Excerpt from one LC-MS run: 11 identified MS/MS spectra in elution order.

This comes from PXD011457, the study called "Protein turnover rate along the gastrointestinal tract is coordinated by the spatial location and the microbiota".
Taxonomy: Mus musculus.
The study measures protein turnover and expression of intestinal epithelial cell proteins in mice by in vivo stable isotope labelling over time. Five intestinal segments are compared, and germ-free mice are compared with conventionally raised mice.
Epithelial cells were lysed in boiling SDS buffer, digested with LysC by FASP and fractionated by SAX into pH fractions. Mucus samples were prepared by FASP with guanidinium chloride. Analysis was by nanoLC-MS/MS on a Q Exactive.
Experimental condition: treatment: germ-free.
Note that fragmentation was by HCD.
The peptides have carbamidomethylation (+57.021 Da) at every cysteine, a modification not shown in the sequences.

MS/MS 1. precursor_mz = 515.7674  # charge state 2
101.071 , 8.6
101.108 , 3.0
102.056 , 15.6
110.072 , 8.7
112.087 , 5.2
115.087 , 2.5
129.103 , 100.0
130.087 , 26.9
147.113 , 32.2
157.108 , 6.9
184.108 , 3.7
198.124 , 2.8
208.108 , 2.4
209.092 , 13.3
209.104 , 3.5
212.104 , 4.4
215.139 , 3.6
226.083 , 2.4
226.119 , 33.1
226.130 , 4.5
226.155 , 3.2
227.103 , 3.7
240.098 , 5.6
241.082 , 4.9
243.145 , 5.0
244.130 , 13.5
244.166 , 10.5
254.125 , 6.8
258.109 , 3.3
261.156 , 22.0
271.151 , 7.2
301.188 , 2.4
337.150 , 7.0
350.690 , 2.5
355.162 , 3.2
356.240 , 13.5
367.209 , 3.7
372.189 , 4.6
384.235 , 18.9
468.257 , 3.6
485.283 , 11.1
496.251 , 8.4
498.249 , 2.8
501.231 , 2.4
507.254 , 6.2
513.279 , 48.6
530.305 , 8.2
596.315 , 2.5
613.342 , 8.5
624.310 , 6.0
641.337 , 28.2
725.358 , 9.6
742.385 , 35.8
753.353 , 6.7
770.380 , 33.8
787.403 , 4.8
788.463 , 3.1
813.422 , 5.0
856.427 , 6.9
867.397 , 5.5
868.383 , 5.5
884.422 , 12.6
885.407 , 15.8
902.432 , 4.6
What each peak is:
y1 +K 147.113
y2 +N 261.156
b2 +RN 271.151
b3 +L 384.235
b4 +E 513.279
b5 +Q 641.337
b6 +E 770.380
b7 +N 884.422
y1-H2O 129.103
y1-NH3 130.087
y2-H2O 243.145
y2-NH3 244.130
y3-H2O 372.189
y4-NH3 501.231
b2-NH3 254.125
b3-NH3 367.209
b4-NH3 496.251
b5-NH3 624.310
b6-NH3 753.353
b7-NH3 867.397
a3 356.240
a4 485.283
a5 613.342
a6 742.385
a7 856.427
precursor-NH3++ 507.254
internal-EQ-H2O 240.098
internal-EQ 258.109
imm. Q 101.071
imm. K 101.108
imm. E 102.056
imm. R-NH3 112.087
Assignment: RNLEQENK [firm, 99%]
Modified residues: none

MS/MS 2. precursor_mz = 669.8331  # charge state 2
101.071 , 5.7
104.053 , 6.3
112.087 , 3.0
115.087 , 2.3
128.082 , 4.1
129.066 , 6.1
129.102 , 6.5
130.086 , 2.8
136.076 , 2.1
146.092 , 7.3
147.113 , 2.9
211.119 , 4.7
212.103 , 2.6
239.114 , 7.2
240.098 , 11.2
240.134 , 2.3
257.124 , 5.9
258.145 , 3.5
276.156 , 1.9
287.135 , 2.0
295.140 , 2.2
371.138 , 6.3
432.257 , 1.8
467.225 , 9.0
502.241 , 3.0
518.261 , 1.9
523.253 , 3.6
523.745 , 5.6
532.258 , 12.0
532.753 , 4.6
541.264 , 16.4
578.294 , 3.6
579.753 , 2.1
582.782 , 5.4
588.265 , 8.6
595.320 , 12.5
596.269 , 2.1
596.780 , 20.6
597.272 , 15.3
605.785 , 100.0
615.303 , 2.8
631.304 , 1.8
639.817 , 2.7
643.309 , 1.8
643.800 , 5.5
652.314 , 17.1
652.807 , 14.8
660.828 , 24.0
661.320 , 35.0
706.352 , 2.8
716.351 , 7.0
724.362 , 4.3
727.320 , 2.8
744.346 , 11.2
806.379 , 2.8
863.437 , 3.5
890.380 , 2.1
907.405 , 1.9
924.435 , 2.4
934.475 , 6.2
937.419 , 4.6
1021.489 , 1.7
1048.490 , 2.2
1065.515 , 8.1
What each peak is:
y1 +K 147.113
y2 +E 276.156
y3 +R 432.257
y4 +Y 595.320
y5 +E 724.362
b2 +QQ 257.124
b5 +MAR 615.303
b6 +E 744.346
b7 +Y 907.405
b8++ +R 532.258
b9++ +E 596.780
y1-H2O 129.102
y1-NH3 130.086
y2-H2O 258.145
y4-NH3 578.294
y5-H2O 706.352
y6-NH3 863.437
y7-NH3 934.475
y8-NH3 1065.515
b2-H2O 239.114
b2-NH3 240.098
b3-NH3 371.138
b6-NH3 727.320
b7-NH3 890.380
b8-H2O++ 523.253
b8-NH3++ 523.745
b9-NH3++ 588.265
a1 101.071
a6 716.351
precursor-H2O++ 660.828
precursor-NH3++ 661.320
imm. M 104.053
imm. R-NH3 112.087
imm. Y 136.076
Assignment: QQMAREYREK [firm, 99%]
Modified residues: none

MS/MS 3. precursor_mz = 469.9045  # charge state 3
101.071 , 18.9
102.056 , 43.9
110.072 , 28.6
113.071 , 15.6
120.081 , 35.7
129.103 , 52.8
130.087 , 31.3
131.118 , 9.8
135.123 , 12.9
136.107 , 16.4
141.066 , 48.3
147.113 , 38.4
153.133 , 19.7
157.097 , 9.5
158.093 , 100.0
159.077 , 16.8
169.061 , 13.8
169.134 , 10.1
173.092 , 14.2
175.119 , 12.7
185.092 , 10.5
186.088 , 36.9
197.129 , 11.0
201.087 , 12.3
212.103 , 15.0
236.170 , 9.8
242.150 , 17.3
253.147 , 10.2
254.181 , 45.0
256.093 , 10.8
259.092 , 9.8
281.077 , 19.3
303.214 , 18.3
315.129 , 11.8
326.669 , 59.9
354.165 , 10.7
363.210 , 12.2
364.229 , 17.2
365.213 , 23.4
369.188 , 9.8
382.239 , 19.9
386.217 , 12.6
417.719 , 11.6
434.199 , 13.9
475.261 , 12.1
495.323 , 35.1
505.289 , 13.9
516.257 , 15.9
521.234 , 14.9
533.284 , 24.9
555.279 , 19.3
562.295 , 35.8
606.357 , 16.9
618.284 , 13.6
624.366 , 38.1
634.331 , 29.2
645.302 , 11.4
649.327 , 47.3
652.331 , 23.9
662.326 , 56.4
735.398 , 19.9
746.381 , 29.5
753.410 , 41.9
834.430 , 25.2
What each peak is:
y1 +K 147.113
y2 +R 303.214
y4 +GD 475.261
y5 +S 562.295
y6 +S 649.327
y7 +P 746.381
b3 +QRT 386.217
b4 +F 533.284
b5 +E 662.326
y1-H2O 129.103
y1-NH3 130.087
b3-NH3 369.188
b4-NH3 516.257
b5-NH3 645.302
a1 101.071
a4 505.289
a5 634.331
imm. E 102.056
imm. F 120.081
Assignment: QRTFEPSSGDRK [firm, 99%]
Modified residues: none

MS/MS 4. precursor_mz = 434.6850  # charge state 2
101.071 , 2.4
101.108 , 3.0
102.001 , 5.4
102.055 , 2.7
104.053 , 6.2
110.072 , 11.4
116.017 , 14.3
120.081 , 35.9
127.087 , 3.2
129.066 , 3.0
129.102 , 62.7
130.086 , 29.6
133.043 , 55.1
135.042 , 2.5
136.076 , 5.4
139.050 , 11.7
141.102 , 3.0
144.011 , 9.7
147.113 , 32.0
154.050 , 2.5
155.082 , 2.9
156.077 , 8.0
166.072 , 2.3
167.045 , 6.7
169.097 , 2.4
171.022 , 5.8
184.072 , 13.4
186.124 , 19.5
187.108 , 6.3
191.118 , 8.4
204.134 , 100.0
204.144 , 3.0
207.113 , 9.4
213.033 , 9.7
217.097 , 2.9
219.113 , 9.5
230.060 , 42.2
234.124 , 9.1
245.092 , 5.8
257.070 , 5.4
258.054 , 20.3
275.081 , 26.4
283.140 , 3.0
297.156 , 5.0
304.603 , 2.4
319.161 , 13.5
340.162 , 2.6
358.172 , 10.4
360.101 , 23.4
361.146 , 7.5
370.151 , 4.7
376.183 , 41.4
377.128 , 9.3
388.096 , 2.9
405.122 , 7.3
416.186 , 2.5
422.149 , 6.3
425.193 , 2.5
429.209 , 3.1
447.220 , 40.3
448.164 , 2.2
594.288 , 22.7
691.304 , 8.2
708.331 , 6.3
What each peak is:
y1 +K 147.113
y2 +G 204.134
y3 +D 319.161
y4 +G 376.183
y5 +A 447.220
y6 +F 594.288
y7 +N 708.331
b2 +CN 275.081
b3 +F 422.149
y1-H2O 129.102
y1-NH3 130.086
y2-H2O 186.124
y2-NH3 187.108
y4-H2O 358.172
y5-H2O 429.209
y7-NH3 691.304
b2-H2O 257.070
b2-NH3 258.054
b3-NH3 405.122
a1 133.043
internal-AG-CO 101.071
internal-AG 129.066
internal-FA-CO 191.118
internal-FA 219.113
imm. K 101.108
imm. F 120.081
Assignment: CNFAGDGK [firm, 99%]
Modified residues: only the fixed ones

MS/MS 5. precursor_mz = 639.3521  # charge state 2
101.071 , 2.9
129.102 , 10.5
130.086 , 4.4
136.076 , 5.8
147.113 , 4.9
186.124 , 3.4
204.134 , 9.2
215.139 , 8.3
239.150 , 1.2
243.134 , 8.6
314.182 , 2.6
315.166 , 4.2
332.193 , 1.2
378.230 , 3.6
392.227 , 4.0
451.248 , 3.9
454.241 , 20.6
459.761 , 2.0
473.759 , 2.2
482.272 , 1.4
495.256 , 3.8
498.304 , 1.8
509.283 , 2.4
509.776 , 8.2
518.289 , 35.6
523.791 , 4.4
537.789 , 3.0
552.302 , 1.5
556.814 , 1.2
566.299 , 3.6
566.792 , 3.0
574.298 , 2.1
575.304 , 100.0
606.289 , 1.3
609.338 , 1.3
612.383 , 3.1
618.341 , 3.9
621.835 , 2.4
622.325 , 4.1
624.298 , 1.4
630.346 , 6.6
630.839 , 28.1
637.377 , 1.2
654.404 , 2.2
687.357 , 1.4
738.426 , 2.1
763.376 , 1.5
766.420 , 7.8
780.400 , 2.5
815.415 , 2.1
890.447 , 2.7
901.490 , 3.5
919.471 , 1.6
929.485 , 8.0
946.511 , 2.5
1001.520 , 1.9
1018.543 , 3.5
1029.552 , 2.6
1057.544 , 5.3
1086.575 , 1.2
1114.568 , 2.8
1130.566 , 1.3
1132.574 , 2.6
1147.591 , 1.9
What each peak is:
y1 +K 147.113
y2 +G 204.134
y3 +Q 332.193
y4 +Y 495.256
y5 +E 624.298
y6 +R 780.400
y8++ +VR 518.289
b2 +LE 243.134
b4 +VR 498.304
b5 +R 654.404
b6++ +E 392.227
b7 +Y 946.511
b7++ 473.759
b8++ +Q 537.789
b9++ +G 566.299
y1-H2O 129.102
y1-NH3 130.086
y2-H2O 186.124
y3-H2O 314.182
y3-NH3 315.166
y5-H2O 606.289
y6-NH3 763.376
y7-NH3 919.471
y8-NH3 1018.543
y8-H2O++ 509.283
y8-NH3++ 509.776
y9-NH3 1147.591
y9-NH3++ 574.298
b5-NH3 637.377
b6-NH3 766.420
b7-NH3 929.485
b8-NH3 1057.544
b9-NH3 1114.568
a2 215.139
precursor-H2O++ 630.346
precursor-NH3++ 630.839
imm. Q 101.071
imm. Y 136.076
Assignment: LEVRREYQGK [firm, 99%]
Modified residues: none

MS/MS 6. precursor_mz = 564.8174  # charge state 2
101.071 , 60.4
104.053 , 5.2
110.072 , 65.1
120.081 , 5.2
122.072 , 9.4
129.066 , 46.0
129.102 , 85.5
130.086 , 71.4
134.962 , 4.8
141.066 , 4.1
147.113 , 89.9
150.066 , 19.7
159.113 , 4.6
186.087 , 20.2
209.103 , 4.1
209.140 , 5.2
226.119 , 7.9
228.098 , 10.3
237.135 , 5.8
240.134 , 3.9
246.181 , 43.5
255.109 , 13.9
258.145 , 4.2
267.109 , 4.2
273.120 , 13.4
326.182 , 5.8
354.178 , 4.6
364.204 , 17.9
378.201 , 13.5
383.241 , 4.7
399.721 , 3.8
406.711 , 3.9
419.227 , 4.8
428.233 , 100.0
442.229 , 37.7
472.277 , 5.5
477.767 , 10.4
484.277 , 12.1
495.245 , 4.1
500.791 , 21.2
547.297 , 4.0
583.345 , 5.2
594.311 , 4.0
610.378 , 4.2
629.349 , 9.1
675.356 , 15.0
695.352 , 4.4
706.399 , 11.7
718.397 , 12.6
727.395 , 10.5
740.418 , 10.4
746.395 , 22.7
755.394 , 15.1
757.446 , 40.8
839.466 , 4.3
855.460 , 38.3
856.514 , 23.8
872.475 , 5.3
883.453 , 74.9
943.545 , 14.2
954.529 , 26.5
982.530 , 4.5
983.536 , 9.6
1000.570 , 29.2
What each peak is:
y1 +K 147.113
y2 +V 246.181
y3 +H 383.241
y5 +RA 610.378
y6 +F 757.446
y7 +V 856.514
y8 +S 943.545
y8++ 472.277
y9 +G 1000.570
y9++ 500.791
b2 +GA 129.066
b3 +G 186.087
b4 +S 273.120
b7 +VFR 675.356
b8 +A 746.395
b9 +H 883.453
b9++ 442.229
b10 +V 982.530
y1-H2O 129.102
y1-NH3 130.086
y6-NH3 740.418
y9-NH3 983.536
b4-H2O 255.109
b5-H2O 354.178
a2 101.071
a8 718.397
a9 855.460
a10 954.529
internal-AH 209.103
internal-HV-CO 209.140
internal-HV 237.135
imm. H 110.072
imm. F 120.081
Assignment: GAGSVFRAHVK [firm, 99%]
Modified residues: none

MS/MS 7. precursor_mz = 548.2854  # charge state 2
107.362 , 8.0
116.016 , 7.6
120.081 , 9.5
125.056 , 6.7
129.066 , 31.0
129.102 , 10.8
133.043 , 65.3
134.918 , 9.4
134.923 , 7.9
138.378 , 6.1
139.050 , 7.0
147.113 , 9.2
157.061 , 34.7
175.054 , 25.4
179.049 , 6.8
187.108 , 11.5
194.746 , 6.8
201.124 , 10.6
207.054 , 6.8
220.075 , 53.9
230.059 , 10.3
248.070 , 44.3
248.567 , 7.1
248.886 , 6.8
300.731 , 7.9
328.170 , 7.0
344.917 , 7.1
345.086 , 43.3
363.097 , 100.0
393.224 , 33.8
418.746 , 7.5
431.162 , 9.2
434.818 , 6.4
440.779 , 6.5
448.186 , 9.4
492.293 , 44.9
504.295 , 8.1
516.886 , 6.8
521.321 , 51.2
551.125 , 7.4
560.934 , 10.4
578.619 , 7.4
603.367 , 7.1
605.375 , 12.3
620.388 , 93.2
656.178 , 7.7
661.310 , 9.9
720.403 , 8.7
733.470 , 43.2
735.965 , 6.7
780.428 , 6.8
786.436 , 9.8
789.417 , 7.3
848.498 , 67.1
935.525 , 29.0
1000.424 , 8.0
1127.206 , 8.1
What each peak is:
y1 +K 147.113
y4 +FAR 521.321
y5 +V 620.388
y6 +I 733.470
y7 +D 848.498
y8 +S 935.525
b2 +CS 248.070
b3 +D 363.097
y1-H2O 129.102
y4-NH3 504.295
y5-NH3 603.367
b2-H2O 230.059
b3-H2O 345.086
a1 133.043
a2 220.075
imm. F 120.081
Assignment: CSDIVFARK [firm, 99%]
Modified residues: only the fixed ones

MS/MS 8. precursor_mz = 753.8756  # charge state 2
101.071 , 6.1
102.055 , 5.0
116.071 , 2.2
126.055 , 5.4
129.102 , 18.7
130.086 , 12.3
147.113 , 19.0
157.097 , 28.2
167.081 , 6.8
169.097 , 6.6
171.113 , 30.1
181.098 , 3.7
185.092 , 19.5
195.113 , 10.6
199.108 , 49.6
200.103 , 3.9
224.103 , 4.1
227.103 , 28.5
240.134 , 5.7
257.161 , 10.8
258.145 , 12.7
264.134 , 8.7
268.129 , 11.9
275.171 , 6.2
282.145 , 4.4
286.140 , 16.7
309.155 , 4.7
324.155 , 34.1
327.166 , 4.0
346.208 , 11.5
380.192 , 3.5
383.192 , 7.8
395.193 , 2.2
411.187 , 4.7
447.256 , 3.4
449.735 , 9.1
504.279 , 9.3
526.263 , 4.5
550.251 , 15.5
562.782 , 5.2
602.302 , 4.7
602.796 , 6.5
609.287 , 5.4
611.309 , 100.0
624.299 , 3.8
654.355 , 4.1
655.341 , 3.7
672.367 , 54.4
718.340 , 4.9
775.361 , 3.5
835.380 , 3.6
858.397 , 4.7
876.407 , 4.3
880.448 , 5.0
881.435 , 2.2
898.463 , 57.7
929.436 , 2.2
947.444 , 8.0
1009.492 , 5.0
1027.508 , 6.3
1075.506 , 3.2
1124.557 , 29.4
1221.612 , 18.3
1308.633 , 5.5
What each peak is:
y1 +K 147.113
y2 +Q 275.171
y3 +A 346.208
y4 +T 447.256
y5 +G 504.279
y7 +PA 672.367
y9 +PE 898.463
y9++ 449.735
y10 +E 1027.508
y11 +P 1124.557
y11++ 562.782
y12 +P 1221.612
y12++ 611.309
y13 +S 1308.633
b2 +TP 199.108
b3 +S 286.140
b4 +P 383.192
b6 +PE 609.287
b8 +PE 835.380
y1-H2O 129.102
y1-NH3 130.086
y2-H2O 257.161
y7-H2O 654.355
y7-NH3 655.341
y9-H2O 880.448
y9-NH3 881.435
y10-H2O 1009.492
y12-H2O++ 602.302
y12-NH3++ 602.796
b2-H2O 181.098
b3-H2O 268.129
a2 171.113
a3 258.145
internal-PS-CO 157.097
internal-PS-H2O 167.081
internal-PA 169.097
internal-PS 185.092
internal-PP 195.113
internal-AQ 200.103
internal-PE 227.103
internal-PSP-H2O 264.134
internal-PSP 282.145
internal-PPE 324.155
internal-PAGT 327.166
internal-PEPA 395.193
internal-SPPE 411.187
internal-PAGTAQ 526.263
internal-PPEPE 550.251
imm. Q 101.071
imm. E 102.055
Assignment: TPSPPEPEPAGTAQK [firm, 99%]
Modified residues: none

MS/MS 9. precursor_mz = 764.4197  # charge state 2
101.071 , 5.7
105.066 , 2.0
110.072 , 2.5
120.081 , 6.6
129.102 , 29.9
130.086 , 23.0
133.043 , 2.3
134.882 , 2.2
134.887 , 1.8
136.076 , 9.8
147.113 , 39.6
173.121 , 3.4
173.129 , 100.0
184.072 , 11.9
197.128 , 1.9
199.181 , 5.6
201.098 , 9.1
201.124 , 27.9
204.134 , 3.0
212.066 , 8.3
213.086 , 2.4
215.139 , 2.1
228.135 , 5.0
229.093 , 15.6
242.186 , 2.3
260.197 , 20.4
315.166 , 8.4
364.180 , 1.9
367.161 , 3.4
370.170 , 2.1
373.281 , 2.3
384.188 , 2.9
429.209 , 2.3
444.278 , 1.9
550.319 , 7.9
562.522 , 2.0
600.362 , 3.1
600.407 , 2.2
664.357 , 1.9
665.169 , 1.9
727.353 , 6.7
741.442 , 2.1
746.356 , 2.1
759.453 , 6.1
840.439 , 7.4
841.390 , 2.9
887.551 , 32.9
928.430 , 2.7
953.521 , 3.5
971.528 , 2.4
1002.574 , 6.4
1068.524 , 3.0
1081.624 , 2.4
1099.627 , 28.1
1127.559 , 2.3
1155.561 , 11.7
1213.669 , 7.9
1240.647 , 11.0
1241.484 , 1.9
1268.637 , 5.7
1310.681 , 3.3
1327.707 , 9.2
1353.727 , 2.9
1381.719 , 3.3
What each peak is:
y1 +K 147.113
y2 +L 260.197
y3 +I 373.281
y5 +VQ 600.407
y7 +MR 887.551
y7++ 444.278
y8 +D 1002.574
y9 +P 1099.627
y9++ 550.319
y10 +N 1213.669
y11 +N 1327.707
y11++ 664.357
b2 +SI 201.124
b3 +N 315.166
b4 +N 429.209
b8 928.430
b10 +VQ 1155.561
b11 +I 1268.637
b12 +L 1381.719
y1-H2O 129.102
y1-NH3 130.086
y2-H2O 242.186
y9-H2O 1081.624
y11-NH3 1310.681
a2 173.129
a10 1127.559
a11 1240.647
a12 1353.727
internal-NN-CO 201.098
internal-PD 213.086
internal-IN 228.135
internal-NN 229.093
internal-PDMRVQ 727.353
imm. Q 101.071
Assignment: SINNPDMRVQILK [firm, 99%]
Modified residues: none

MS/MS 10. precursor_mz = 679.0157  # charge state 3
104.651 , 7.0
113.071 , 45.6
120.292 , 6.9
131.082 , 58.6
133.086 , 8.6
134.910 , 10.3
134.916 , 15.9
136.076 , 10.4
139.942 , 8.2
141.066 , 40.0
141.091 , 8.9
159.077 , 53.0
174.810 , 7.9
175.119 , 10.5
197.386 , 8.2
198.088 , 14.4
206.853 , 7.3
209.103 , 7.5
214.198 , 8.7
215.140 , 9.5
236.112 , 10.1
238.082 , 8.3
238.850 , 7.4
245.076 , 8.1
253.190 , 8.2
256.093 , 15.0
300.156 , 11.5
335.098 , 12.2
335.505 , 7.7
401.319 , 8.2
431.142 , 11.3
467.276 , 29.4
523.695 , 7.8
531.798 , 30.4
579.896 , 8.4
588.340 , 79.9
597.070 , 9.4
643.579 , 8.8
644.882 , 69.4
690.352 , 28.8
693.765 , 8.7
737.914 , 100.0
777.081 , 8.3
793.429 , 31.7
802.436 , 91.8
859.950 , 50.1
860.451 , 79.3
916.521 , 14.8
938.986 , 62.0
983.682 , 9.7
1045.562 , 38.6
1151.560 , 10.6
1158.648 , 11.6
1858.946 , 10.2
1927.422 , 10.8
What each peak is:
y1 +R 175.119
y8++ 467.276
y9++ +E 531.798
y10++ +I 588.340
y11++ +L 644.882
y13++ +DA 737.914
y14++ +E 802.436
y15++ +D 859.950
y17++ +GT 938.986
b2 +GT 159.077
y6-NH3 690.352
y8-NH3 916.521
y9-NH3 1045.562
y10-NH3 1158.648
y14-H2O++ 793.429
y17-H2O 1858.946
b2-H2O 141.066
b3-H2O 198.088
a2 131.082
internal-LT 215.140
internal-DE 245.076
internal-DAL 300.156
internal-DEDA 431.142
y15++ M+1 860.451
Assignment: GTGTDEDALIEILTTRSSR [firm, 99%]
Modified residues: none

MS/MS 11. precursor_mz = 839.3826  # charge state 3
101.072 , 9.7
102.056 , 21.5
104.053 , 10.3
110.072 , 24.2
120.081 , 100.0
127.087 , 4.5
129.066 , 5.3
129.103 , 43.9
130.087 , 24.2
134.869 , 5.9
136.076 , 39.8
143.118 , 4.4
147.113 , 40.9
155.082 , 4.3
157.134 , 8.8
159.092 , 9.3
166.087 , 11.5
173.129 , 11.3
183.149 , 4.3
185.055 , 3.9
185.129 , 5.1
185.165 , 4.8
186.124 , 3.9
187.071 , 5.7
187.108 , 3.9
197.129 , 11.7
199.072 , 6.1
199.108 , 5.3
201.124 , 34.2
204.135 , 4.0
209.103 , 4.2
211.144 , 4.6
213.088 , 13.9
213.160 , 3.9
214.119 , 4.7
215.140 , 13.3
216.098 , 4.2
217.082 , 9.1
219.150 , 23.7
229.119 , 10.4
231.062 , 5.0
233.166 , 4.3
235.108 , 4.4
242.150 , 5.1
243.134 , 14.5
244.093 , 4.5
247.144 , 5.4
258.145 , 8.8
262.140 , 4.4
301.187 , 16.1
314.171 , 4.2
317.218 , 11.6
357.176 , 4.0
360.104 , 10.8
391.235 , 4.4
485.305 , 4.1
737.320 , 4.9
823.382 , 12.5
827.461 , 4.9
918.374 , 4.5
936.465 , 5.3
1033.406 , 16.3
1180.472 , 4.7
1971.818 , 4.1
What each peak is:
y1 +K 147.113
y3 +GI 317.218
y7 823.382
y8 +I 936.465
b8 918.374
b9 +D 1033.406
b10 +F 1180.472
y1-H2O 129.103
y1-NH3 130.087
b2-H2O 185.055
internal-EDD 360.104
imm. E 102.056
imm. F 120.081
Assignment: DSVRDSEEDFLTDAIFEDDGIK [good, 90%]
Modified residues: none